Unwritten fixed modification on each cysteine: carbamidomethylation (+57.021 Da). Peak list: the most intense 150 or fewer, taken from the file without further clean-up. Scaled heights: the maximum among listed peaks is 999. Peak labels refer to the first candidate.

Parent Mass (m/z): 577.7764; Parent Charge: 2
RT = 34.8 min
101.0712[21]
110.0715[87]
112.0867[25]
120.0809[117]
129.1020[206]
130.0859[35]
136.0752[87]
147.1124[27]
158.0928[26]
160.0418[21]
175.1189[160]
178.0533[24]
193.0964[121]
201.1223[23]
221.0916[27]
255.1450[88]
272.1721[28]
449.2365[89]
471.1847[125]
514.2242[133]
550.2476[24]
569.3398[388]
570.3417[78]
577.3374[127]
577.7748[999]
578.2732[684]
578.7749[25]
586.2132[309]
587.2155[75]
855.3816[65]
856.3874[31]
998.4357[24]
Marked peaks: no ion series assigned
Match: unassigned

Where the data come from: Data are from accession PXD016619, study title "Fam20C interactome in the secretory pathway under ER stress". Organism(s): Homo sapiens. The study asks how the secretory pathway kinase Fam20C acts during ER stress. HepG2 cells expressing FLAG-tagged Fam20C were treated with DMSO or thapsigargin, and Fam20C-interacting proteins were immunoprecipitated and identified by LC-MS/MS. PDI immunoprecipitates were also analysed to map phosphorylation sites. Experimental condition: strain: HepG2; material: cells; genotype: FLAG-tagged Fam20C overexpression; extract: anti-FLAG immunoprecipitation, in-gel digest. The peptides come from proteins digested with trypsin. For these measurements the instrument was Q Exactive and fragmentation was done by HCD.